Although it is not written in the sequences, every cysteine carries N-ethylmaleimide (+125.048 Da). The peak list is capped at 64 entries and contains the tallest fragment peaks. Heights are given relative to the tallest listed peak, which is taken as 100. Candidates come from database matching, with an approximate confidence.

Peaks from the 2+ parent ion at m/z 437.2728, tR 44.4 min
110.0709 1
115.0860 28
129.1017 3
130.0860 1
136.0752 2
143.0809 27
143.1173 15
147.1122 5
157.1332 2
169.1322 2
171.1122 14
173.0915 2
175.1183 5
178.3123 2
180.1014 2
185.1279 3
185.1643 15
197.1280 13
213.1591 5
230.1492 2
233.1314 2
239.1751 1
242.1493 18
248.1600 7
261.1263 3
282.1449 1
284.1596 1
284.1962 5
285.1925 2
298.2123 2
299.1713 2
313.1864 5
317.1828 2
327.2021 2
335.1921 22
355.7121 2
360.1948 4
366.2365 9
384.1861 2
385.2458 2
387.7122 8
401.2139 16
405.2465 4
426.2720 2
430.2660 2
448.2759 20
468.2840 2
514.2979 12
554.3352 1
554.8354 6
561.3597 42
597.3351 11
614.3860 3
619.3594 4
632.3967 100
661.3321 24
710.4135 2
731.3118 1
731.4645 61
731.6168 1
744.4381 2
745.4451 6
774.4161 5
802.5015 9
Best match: AAVALLSTK
Assignment confidence: very strong, 99%
Mass error: -2.4 ppm; Share of listed intensity explained: 70%; Precursor neutral mass: 872.531 Da; Peptide ends: one end was not made by the enzyme; Order not fixed by the main ion series: none
Ion assignments: 147.1122 -> y1; 248.1600 -> y2; 335.1921 -> y3; 448.2759 -> y4; 561.3597 -> y5; 632.3967 -> y6; 731.4645 -> y7; 366.2365 -> y7²⁺; 802.5015 -> y8; 143.0809 -> b2; 242.1493 -> b3; 313.1864 -> b4; 426.2720 -> b5; 129.1017 -> y1-H2O; 130.0860 -> y1-NH3; 230.1492 -> y2-H2O; 317.1828 -> y3-H2O; 430.2660 -> y4-H2O; 614.3860 -> y6-H2O; 115.0860 -> a2; 285.1925 -> a4; 143.1173 -> internal-AV-CO; 157.1332 -> internal-AL-CO; 171.1122 -> internal-AV; 185.1279 -> internal-AL; 284.1962 -> internal-VAL; 298.2123 -> internal-ALL; 385.2458 -> internal-ALLS

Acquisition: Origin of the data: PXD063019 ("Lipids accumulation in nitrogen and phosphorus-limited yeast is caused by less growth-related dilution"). The study covers Yarrowia lipolytica and Rhodotorula toruloides. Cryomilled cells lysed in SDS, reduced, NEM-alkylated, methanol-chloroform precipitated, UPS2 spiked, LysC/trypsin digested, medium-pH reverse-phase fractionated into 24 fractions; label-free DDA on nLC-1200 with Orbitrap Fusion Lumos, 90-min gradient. Conditions of this sample: strain: IFO0880; material: cells; method: label-free data-dependent acquisition, Orbitrap Fusion Lumos. The protease used was trypsin. Spectra were acquired by HCD fragmentation.